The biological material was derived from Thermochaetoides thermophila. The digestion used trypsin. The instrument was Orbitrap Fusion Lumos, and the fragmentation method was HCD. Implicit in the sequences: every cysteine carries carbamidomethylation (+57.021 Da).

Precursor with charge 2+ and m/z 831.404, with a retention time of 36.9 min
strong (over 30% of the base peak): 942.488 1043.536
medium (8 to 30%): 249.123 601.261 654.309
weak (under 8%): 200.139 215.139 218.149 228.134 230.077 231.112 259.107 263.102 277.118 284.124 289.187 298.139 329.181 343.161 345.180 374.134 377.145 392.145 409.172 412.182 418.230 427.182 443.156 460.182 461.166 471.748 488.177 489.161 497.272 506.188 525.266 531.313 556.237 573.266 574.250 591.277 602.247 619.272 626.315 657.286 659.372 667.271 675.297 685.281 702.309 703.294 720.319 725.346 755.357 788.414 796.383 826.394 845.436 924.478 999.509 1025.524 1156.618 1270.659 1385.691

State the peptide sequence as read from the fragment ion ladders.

The precursor appears at m/z 831.404 with charge 2+; its neutral mass is 1660.793 Da.

y ladder, starting at 19.018 for water plus a proton, read from the C-terminus:
y2 218.149: +199.131 = a gap that could be A + K
y3 289.187: +71.038 = A
y4 418.230: +129.043 = E
y5 531.313: +113.083 = L/I
y6 659.372: +128.059 = Q
y7 788.414: +129.042 = E
y8 845.436: +57.022 = G
y9 942.488: +97.052 = P
y10 1043.536: +101.048 = T
y11 1156.618: +113.082 = L/I
y12 1270.659: +114.041 = N
y13 1385.691: +115.032 = D
The whole peptide (MH+) lies 276.11 above the last y ion, matching a gap that could be E + F

We read the b series from the N-terminus, starting from a proton (1.007):
b2 277.118: +276.111 = a gap that could be E + F
b3 392.145: +115.027 = D
b4 506.188: +114.043 = N
b5 619.272: +113.084 = L/I
b6 720.319: +101.047 = T

Combined: [276.111 Da]DNLTPGEQLEA[199.131 Da]. These steps give only the mass of each gap. L is written for L/I.

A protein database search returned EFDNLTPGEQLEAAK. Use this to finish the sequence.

EF accounts for the 276.111 gap (calc. 276.111).
AK accounts for the 199.131 gap (calc. 199.132).
Its calculated mass is 1660.794 Da, and the precursor gives 1660.793.

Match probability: 0.99
Assignments:
- y(2)-H2O, 200.139
- int LT, 215.139
- y(2), 218.149
- int NL, 228.134
- int DN, 230.077
- a(2), 249.123
- b(2)-H2O, 259.107
- int FD, 263.102
- b(2), 277.118
- int PGE, 284.124
- y(3), 289.187
- int NLT, 329.181
- int DNL, 343.161
- b(3)-H2O, 374.134
- int FDN, 377.145
- b(3), 392.145
- int PGEQ, 412.182
- y(4), 418.230
- y(9)++, 471.748
- b(4)-H2O, 488.177
- b(4)-NH3, 489.161
- b(4), 506.188
- int PGEQL, 525.266
- y(5), 531.313
- a(5), 591.277
- b(5)-H2O, 601.261
- b(5)-NH3, 602.247
- b(5), 619.272
- int PGEQLE, 654.309
- y(6), 659.372
- b(6)-H2O, 702.309
- b(6)-NH3, 703.294
- b(6), 720.319
- y(7), 788.414
- y(8), 845.436
- y(9)-H2O, 924.478
- y(9), 942.488
- y(10)-H2O, 1025.524
- y(10), 1043.536
- y(11), 1156.618
- y(12), 1270.659
- y(13), 1385.691